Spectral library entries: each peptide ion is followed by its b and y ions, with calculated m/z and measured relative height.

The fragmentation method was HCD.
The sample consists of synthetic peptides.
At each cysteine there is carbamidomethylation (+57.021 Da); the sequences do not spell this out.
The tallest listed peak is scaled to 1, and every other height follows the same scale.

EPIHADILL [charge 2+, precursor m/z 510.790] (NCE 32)
BEGIN PEAKS
889.478, 0.23 (b(8))
776.394, 1.00 (b(7))
663.310, 0.41 (b(6))
548.283, 0.06 (b(5))
544.334, 0.02 (y(5))
477.246, 0.07 (b(4))
388.701, 0.01 (b(7)²⁺)
245.186, 0.37 (y(2))
132.102, 0.88 (y(1))
END PEAKS

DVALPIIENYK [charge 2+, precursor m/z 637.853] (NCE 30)
BEGIN PEAKS
1060.604, 0.09 (y(9))
989.567, 0.06 (y(8))
876.483, 0.91 (y(7))
779.430, 0.04 (y(6))
666.346, 0.08 (y(5))
553.262, 0.06 (y(4))
496.277, 0.01 (b(5))
495.287, 0.04 (y(8)²⁺)
438.745, 0.24 (y(7)²⁺)
424.219, 0.05 (y(3))
399.224, 0.09 (b(4))
310.176, 0.01 (y(2))
286.140, 1.00 (b(3))
215.103, 0.40 (b(2))
147.113, 0.02 (y(1))
END PEAKS

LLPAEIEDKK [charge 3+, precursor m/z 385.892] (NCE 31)
BEGIN PEAKS
832.441, 0.80 (y(7))
761.404, 0.47 (y(6))
632.361, 0.26 (y(5))
519.277, 0.28 (y(4))
465.251, 1.00 (y(8)²⁺)
416.724, 0.12 (y(7)²⁺)
390.235, 0.24 (y(3))
275.208, 0.77 (y(2))
227.175, 0.39 (b(2))
195.621, 0.04 (y(3)²⁺)
147.113, 0.33 (y(1))
138.108, 0.03 (y(2)²⁺)
END PEAKS

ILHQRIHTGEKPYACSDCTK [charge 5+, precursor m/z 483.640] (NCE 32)
BEGIN PEAKS
1101.434, 0.15 (y(9))
841.318, 0.19 (y(7))
770.281, 0.38 (y(6))
758.824, 0.08 (y(13)²⁺)
684.319, 0.30 (y(17)³⁺)
669.667, 0.09 (b(17)³⁺)
657.375, 0.14 (b(11)²⁺)
631.325, 0.07 (b(16)³⁺)
610.250, 1.00 (y(5))
602.314, 0.18 (b(15)³⁺)
593.328, 0.31 (b(10)²⁺)
551.221, 0.16 (y(9)²⁺)
523.218, 0.59 (y(4))
449.772, 0.18 (b(7)²⁺)
408.191, 0.96 (y(3))
385.644, 0.09 (y(6)²⁺)
381.243, 0.07 (b(6)²⁺)
364.234, 0.14 (b(3))
248.160, 0.37 (y(2))
227.175, 0.17 (b(2))
204.599, 0.05 (y(3)²⁺)
147.113, 0.65 (y(1))
END PEAKS